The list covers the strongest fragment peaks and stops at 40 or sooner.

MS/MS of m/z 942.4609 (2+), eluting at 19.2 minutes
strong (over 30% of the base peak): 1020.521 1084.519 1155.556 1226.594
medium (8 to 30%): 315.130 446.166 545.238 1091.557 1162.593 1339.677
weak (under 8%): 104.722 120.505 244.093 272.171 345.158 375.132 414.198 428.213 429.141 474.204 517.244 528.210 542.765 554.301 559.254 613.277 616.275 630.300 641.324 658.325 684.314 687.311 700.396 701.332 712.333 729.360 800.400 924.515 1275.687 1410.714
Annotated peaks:
ion	m/z
y2	272.17
y5	554.30
y10	1084.52
y10²⁺	542.77
y11	1155.56
y12	1226.59
y13	1339.68
y14	1410.71
b3	345.16
b4	474.20
b5	545.24
b6	658.33
b7	729.36
b8	800.40
y10-CH4SO	1020.52
y11-CH4SO	1091.56
y12-CH4SO	1162.59
y13-CH4SO	1275.69
b5-NH3	528.21
b7-NH3	712.33
a5	517.24
int NE	244.09
int NEA	315.13
int MNE	375.13
int NEAI	428.21
Leading candidate: VMNEAIAAPAQM[Oxidation]SPNAPR [fairly confident]
Formula: C78H130N24O26S2 | Precursor error: +2.3 ppm | Share of listed intensity explained: 83% | Cleavages seen: 8 of 17 | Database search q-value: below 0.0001 | Source protein: Polyribonucleotide nucleotidyltransferase (pnp, B2UNA9) | Organism: Akkermansia muciniphila | Order not shown by the fragments: V1-N3, P9-S13, P14-A16, P17-R18

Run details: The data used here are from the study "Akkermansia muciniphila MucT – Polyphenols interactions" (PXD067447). The material is from Akkermansia muciniphila ATCC BAA-835. Recorded for this sample: strain: MucT (ATCC BAA-835); material: cells; medium: basal medium; treatment: vehicle control; time: 21 h. Digestion protease: trypsin. Fragmentation: HCD; instrument: Orbitrap Exploris 480.